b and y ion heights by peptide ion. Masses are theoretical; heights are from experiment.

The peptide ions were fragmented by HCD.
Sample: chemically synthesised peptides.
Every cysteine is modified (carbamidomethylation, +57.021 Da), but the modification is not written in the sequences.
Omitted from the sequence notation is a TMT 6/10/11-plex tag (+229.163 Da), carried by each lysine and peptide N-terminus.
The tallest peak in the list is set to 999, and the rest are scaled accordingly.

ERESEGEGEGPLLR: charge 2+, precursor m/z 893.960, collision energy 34
175.119 749 y1+
288.203 60 y2+
359.213 100 b1+
498.340 130 y4+
515.314 130 b2+
555.361 999 y5+
616.783 90 b9++
644.357 100 b3+
645.294 180 b10++
684.404 40 y6+
693.820 240 b11++
714.857 450 y13++
731.389 40 b4+
741.425 509 y7+
750.362 450 b12++
806.904 360 b13++
860.431 300 b5+
927.489 340 y9+
1046.495 270 b7+
1103.517 50 b8+
1143.564 140 y11+
1232.559 320 b9+
1272.607 100 y12+
1289.581 60 b10+
1612.802 90 b13+

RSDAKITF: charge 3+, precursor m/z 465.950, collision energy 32
166.086 220 y1+
193.639 50 b1++
237.155 30 b2++
267.134 220 y2+
294.669 999 b3++
369.242 30 y4++
473.303 80 b2+
508.816 190 b5++
565.358 220 b6++
588.330 80 b3+
615.882 40 b7++
659.367 50 b4+
737.476 60 y4+
808.513 420 y5+
1010.572 30 y7+

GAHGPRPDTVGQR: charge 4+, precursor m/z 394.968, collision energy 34
175.119 400 y1+
248.147 420 b3++
269.159 40 b6+++
276.658 70 b4++
287.192 160 b1+
303.178 80 y2+
339.852 420 b8+++
358.229 989 b2+
360.199 919 y3+
373.535 40 b9+++
403.235 60 b6++
459.267 210 y4+
495.288 70 b3+
509.275 999 b8++
513.278 290 y9++
541.789 769 y10++
552.309 50 b4+
559.799 250 b9++
560.315 290 y5+
675.342 30 y6+
772.395 190 y7+

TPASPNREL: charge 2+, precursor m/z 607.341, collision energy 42
132.102 50 y1+
331.218 819 b1+
417.246 50 y3+
442.235 40 y8++
477.272 150 b7++
499.308 270 b3+
531.289 50 y4+
541.793 80 b8++
586.340 659 b4+
628.341 180 y5+
715.373 120 y6+
786.410 100 y7+
797.435 90 b6+
883.463 999 y8+

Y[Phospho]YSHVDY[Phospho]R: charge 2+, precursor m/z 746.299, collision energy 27
175.119 70 y1+
418.149 999 y2+
473.200 70 b1+
533.176 80 y3+
632.244 50 y4+
636.263 50 b2+
659.243 20 b7++
723.295 50 b3+
769.303 40 y5+
856.335 30 y6+
860.354 40 b4+
959.423 70 b5+
1019.398 40 y7+
1074.449 549 b6+
1317.479 20 b7+

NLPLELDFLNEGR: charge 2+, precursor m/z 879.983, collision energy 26
175.119 50 y1+
232.140 220 y2+
344.213 290 b1+
361.183 20 y3+
457.297 999 b2+
475.226 20 y4+
667.434 50 b4+
708.380 20 y12++
735.378 969 y6+
796.477 170 b5+
850.405 60 y7+
909.561 90 b6+
963.489 170 y8+
1024.588 759 b7+
1092.532 30 y9+
1171.656 70 b8+
1205.616 30 y10+
1284.740 80 b9+
1302.669 909 y11+
1398.783 50 b10+
1415.753 120 y12+
1527.826 120 b11+
1584.847 20 b12+

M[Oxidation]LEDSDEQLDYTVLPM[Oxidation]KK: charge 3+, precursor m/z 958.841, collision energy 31
367.270 30 y2++
376.276 120 y1+
377.206 80 b1+
489.315 440 y4++
490.290 60 b2+
545.857 220 y5++
595.391 70 y6++
619.332 120 b3+
645.915 100 y7++
727.446 310 y8++
733.534 50 y2+
734.359 180 b4+
784.960 60 y9++
821.391 100 b5+
841.502 40 y10++
880.569 20 y3+
905.531 80 y11++
936.418 260 b6+
970.052 90 y12++
977.622 999 y4+
1065.461 250 b7+
1071.082 120 y14++
1090.706 290 y5+
1128.595 40 y15++
1189.774 100 y6+
1193.519 270 b8+
1249.659 60 y17++
1250.124 60 b17++
1290.822 80 y7+
1306.603 140 b9+
1421.630 260 b10+
1453.885 30 y8+
1568.912 40 y9+
1584.694 40 b11+
1681.996 10 y10+
1784.810 30 b13+

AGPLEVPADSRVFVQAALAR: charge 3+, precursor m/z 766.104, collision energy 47
120.081 160 imm F
175.119 879 y1+
246.156 140 y2+
301.207 480 b1+
358.229 599 b2+
359.240 120 y3+
430.277 90 y4+
455.282 80 b3+
501.314 150 y5+
565.843 20 y10++
568.366 430 b4+
609.359 460 y11++
629.373 180 y6+
661.867 20 b11++
666.873 20 y12++
697.408 999 b5+
711.401 20 b12++
728.441 170 y7+
750.918 40 y14++
784.935 30 b13++
796.477 230 b6+
800.452 60 y15++
834.470 20 b14++
875.510 240 y8+
898.499 50 b15++
934.017 20 b16++
974.578 170 y9+
1061.597 60 b19++
1079.593 50 b9+